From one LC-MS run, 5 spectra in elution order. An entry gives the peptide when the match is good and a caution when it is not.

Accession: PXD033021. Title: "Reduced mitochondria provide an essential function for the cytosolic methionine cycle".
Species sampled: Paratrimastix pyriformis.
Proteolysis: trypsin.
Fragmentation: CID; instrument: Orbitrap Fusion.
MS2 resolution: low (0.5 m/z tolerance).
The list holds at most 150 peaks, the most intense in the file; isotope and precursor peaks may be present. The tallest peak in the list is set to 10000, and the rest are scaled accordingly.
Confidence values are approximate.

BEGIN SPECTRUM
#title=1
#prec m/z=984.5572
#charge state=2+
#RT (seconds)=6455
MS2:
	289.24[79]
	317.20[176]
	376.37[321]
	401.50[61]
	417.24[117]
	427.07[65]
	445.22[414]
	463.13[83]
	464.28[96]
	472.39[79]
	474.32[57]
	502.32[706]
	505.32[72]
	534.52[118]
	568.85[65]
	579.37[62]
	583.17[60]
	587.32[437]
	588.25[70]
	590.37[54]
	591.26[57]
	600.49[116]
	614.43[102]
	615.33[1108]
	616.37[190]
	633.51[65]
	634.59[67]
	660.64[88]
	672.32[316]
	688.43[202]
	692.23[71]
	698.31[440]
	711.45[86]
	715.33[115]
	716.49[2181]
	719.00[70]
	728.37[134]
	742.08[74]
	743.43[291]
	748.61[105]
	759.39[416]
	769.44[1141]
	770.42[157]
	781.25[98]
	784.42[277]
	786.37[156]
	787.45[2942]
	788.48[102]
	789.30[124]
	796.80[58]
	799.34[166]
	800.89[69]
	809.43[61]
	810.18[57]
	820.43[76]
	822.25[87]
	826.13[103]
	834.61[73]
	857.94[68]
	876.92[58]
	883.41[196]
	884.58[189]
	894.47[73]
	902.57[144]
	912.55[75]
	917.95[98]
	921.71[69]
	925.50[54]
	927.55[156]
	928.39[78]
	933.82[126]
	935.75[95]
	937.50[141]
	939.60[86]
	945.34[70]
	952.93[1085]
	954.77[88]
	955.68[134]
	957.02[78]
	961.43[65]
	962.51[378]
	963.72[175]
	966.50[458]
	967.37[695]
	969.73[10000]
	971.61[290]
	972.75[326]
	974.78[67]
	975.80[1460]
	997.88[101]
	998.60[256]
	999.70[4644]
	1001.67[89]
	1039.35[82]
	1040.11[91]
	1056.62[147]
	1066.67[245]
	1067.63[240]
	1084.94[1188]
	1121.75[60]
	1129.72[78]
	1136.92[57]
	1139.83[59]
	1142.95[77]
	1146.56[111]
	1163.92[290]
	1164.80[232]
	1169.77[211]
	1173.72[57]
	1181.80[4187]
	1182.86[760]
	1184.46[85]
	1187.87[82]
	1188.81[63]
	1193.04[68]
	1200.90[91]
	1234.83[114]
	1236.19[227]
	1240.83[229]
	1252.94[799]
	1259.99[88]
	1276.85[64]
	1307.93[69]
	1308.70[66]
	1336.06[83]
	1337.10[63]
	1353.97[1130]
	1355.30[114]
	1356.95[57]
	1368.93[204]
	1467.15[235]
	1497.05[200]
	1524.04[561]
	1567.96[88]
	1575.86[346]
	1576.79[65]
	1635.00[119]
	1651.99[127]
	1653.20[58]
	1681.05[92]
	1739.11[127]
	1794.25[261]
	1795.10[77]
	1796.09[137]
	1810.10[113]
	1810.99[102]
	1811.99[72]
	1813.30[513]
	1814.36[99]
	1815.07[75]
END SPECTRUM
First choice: [TMT6plex]-SQGLTAPN[Deamidated]GLAQQALLR
Conf.: confident
Also possible: n/a
Fragment matches: 969.73 [y9], 999.70 [b8], 1181.80 [y11], 787.45 [b6], 716.49 [b5], 975.80 [prec-H2O++], 1084.94 [y10], 769.44 [b6-H2O], 1353.97 [y13], 615.33 [b4], 1252.94 [y12], 1182.86 [y11 isotope], 502.32 [b3], 1524.04 [y15], 587.32 [a4], 759.39 [a6], 445.22 [b2], 1163.92 [y11-H2O], 971.61 [a8], 1794.25 [b16], 1066.67 [y10-H2O], 1467.15 [y14], 1240.83 [b11], 1169.77 [b10], 1368.93 [b12], 688.43 [a5], 1497.05 [b13], 616.37 [b4 isotope], 770.42 [b6-H2O isotope], 788.48 [b6 isotope], 1795.10 [b16 isotope]

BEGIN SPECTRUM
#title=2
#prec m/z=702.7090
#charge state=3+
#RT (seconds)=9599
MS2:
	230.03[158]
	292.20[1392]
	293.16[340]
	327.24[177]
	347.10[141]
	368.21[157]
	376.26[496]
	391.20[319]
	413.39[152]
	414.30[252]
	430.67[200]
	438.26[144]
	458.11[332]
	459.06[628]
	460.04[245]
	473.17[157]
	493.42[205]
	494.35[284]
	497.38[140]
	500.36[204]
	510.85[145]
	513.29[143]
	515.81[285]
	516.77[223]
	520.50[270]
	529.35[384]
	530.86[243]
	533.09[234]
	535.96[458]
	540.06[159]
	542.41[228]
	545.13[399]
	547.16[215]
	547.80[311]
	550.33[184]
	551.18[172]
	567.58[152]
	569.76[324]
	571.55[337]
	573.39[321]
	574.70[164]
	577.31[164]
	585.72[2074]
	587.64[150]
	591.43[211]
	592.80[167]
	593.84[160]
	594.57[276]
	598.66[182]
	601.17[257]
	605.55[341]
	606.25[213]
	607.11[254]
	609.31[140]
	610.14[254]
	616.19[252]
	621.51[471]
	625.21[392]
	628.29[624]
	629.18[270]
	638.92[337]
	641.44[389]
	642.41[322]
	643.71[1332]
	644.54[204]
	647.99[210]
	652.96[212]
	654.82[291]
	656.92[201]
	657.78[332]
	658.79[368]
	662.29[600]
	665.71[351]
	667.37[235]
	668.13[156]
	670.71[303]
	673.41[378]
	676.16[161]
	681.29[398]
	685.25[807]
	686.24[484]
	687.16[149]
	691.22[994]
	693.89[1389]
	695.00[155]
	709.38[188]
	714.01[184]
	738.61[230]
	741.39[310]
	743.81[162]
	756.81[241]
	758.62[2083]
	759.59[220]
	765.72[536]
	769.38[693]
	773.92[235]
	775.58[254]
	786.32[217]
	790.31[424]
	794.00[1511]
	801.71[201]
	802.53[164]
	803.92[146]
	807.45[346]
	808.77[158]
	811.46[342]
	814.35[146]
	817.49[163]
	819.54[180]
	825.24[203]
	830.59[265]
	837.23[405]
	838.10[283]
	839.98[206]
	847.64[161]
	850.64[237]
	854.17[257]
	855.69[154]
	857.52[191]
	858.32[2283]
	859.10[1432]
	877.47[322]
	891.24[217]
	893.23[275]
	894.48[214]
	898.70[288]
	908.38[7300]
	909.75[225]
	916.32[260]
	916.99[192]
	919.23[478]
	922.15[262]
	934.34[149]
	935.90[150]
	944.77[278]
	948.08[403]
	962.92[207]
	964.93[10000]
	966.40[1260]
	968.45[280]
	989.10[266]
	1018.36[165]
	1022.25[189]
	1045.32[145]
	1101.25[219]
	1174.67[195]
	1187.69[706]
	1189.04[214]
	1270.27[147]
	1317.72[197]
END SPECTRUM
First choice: [TMT6plex]-QALVQFATVEQAAEVIC[Carbamidomethyl]
Conf.: fairly confident
Also possible: n/a
Fragment matches: 964.93 [b16++], 908.38 [b15++], 858.32 [b14++], 758.62 [b12++], 585.72 [b9-H2O++ or b9-NH3++], 794.00 [b13++], 292.20 [y2], 1187.69 [b9], 769.38 [b5], 662.29 [y6], 790.31 [y7], 641.44 [b4], 391.20 [y3]

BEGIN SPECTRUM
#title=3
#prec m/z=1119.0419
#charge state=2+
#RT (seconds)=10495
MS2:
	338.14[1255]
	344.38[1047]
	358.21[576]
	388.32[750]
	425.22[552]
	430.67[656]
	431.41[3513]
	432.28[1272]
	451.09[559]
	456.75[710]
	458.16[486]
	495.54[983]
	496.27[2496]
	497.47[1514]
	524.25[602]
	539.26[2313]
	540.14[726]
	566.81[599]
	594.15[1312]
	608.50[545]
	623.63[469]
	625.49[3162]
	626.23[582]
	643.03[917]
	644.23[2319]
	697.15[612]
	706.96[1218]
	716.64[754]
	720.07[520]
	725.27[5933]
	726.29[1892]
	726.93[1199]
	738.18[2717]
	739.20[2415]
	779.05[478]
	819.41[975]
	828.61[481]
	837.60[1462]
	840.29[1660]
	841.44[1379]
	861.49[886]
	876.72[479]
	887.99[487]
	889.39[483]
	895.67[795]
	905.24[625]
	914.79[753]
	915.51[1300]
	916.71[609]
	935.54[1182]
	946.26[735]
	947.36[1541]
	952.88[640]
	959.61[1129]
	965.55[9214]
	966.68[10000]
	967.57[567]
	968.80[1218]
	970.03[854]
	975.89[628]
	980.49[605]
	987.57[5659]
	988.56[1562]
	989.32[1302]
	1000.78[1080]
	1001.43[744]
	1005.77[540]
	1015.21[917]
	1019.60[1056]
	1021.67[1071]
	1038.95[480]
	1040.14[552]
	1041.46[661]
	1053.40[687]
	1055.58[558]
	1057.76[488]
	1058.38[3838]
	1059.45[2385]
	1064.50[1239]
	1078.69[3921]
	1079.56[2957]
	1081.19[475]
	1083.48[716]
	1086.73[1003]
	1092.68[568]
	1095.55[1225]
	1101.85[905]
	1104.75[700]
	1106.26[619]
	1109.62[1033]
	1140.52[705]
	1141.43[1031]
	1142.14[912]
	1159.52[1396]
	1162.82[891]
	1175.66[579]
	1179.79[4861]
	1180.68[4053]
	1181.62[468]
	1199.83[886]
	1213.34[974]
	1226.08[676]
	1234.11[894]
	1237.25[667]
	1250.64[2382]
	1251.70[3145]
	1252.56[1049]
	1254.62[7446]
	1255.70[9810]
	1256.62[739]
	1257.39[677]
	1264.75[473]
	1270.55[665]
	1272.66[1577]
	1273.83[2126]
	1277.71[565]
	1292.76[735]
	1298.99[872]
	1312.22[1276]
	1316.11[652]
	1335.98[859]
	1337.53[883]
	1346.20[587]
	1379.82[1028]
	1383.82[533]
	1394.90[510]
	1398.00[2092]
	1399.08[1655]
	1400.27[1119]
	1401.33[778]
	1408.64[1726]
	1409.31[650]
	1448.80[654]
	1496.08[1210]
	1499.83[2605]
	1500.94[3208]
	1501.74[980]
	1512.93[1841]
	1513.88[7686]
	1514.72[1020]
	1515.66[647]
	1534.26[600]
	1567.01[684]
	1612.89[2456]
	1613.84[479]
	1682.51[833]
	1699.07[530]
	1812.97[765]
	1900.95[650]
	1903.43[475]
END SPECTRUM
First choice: [TMT6plex]-GTC[Trioxidation]WDFATIQVLEASYR
Conf.: fairly confident
Also possible: n/a
Fragment matches: 965.55 [y8], 1254.62 [b9-H2O], 725.27 [b4], 987.57 [b6], 1179.79 [y10], 1180.68 [y10 isotope], 1078.69 [y9], 1058.38 [b7], 625.49 [y5], 1079.56 [y9 isotope], 738.18 [y6], 1499.83 [b11], 496.27 [y4], 1612.89 [b12], 1059.45 [b7 isotope], 1250.64 [y11], 539.26 [b3], 1398.00 [y12], 726.29 [b4 isotope], 1512.93 [y13], 840.29 [b5], 1399.08 [y12 isotope], 1272.66 [b9], 988.56 [b6 isotope], 837.60 [y7], 1159.52 [b8], 338.14 [y2], 1141.43 [b8-H2O], 1379.82 [y12-H2O], 819.41 [y7-H2O], 1812.97 [b14], 388.32 [b2], 540.14 [b3 isotope], 425.22 [y3], 1699.07 [y14], 1613.84 [b12 isotope]

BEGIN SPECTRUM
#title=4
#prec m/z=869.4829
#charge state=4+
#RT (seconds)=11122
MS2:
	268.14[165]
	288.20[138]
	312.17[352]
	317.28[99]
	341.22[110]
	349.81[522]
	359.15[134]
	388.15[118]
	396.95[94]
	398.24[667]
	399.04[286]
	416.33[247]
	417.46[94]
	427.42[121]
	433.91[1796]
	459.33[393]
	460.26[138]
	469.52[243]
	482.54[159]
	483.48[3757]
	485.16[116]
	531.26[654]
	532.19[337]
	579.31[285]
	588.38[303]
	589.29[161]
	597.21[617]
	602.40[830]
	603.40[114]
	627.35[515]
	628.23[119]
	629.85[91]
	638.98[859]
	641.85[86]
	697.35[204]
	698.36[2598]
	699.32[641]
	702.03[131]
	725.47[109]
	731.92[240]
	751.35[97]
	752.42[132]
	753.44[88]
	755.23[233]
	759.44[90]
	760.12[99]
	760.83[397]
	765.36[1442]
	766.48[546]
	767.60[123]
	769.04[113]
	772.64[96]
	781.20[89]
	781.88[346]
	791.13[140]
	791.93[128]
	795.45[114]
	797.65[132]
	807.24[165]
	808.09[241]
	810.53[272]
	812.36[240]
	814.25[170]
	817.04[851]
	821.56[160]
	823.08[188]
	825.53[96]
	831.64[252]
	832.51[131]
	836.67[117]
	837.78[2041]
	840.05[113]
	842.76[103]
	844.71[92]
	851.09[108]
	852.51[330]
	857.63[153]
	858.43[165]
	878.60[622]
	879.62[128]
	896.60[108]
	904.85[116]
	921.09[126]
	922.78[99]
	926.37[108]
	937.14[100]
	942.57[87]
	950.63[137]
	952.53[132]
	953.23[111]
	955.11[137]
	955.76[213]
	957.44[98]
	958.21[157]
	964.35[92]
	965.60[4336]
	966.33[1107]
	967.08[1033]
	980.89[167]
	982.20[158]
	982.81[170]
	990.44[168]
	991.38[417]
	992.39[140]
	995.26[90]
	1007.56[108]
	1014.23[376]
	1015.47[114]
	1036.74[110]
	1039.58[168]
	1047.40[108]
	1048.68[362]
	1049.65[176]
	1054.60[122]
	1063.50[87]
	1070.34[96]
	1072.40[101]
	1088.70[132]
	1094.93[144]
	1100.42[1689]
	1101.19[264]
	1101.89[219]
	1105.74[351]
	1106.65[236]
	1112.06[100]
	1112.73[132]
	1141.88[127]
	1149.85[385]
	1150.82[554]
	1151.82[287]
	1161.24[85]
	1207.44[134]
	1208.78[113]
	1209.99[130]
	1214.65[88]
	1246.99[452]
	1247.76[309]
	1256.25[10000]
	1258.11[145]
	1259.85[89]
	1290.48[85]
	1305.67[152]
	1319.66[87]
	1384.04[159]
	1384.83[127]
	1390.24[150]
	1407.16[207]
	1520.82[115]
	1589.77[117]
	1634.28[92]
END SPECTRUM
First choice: [TMT6plex]-SAAPAAPAVPITN[Deamidated]GLPLAIDAEVGGLLYADGALR
Conf.: leaning
Also possible: n/a
Fragment matches: 965.60 [b9], 483.48 [b9++], 698.36 [b6], 433.91 [b8++], 1100.42 [y22++], 765.36 [y7], 638.98 [b12++], 817.04 [y16++], 602.40 [y6], 531.26 [y5], 699.32 [b6 isotope], 878.60 [y8], 1150.82 [y23++], 766.48 [y7 isotope], 627.35 [b5], 459.33 [b3], 1014.23 [y20++], 1048.68 [y10], 852.51 [y17++], 416.33 [y4], 1049.65 [y10 isotope], 460.26 [b3 isotope], 879.62 [y8 isotope], 628.23 [b5 isotope], 603.40 [y6 isotope], 417.46 [y4 isotope]

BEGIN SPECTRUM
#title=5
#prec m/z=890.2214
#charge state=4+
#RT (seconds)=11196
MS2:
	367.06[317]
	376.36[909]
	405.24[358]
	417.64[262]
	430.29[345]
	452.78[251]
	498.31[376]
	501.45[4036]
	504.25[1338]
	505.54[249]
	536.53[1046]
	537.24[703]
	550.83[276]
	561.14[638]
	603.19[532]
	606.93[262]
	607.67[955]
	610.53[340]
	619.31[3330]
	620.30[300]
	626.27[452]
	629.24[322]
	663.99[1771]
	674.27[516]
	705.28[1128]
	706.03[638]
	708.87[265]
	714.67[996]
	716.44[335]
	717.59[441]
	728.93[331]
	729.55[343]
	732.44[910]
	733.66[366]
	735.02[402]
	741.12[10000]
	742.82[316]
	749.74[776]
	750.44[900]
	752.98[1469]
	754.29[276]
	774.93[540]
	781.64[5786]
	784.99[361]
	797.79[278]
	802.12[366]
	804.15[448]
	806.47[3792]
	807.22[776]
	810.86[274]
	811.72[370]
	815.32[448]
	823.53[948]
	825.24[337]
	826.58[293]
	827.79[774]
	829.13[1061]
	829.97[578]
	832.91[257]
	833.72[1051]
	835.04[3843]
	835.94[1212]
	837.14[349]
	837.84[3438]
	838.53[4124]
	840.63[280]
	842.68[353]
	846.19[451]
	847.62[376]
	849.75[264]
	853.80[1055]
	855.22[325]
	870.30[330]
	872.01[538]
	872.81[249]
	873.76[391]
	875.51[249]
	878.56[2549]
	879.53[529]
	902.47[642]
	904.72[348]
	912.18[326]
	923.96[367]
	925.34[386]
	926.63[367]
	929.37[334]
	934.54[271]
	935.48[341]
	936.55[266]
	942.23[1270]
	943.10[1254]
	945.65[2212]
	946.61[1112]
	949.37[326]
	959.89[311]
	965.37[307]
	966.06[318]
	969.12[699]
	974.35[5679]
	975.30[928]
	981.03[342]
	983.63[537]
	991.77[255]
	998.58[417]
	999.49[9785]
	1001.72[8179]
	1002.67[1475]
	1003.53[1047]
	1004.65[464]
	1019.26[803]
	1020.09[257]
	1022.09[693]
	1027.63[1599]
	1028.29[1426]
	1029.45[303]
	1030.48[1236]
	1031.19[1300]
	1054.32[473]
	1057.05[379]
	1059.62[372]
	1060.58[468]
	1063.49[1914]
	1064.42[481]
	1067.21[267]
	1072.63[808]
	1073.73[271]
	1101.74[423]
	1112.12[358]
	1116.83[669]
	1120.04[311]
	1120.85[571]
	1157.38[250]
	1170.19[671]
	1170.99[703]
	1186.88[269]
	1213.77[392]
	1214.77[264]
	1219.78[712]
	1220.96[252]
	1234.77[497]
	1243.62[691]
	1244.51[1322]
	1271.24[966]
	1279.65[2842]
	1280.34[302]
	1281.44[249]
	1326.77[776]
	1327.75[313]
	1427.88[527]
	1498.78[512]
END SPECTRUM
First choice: [TMT6plex]-W[Trp->Kynurenin]IEC[Carbamidomethyl]DYIITALGSQIGADVFAPATIDQK[TMT6plex]
Conf.: leaning
Also possible: n/a
Fragment matches: 999.49 [b15++], 1001.72 [y7], 781.64 [y13++], 974.35 [y17++], 501.45 [y7++], 835.04 [b12++], 806.47 [b11++], 837.84 [y14++], 619.31 [y3], 878.56 [b13++], 945.65 [y16++], 1063.49 [b17++], 663.99 [b8++], 1027.63 [b16++], 1002.67 [y7 isotope], 752.98 [y12++], 504.25 [y2], 942.23 [b14++], 1030.48 [y18++], 829.13 [y14-H2O++], 732.44 [y4], 376.36 [y1], 1072.63 [y8], 1326.77 [b8], 1219.78 [y9], 1498.78 [b10], 620.30 [y3 isotope], 1073.73 [y8 isotope], 1220.96 [y9 isotope]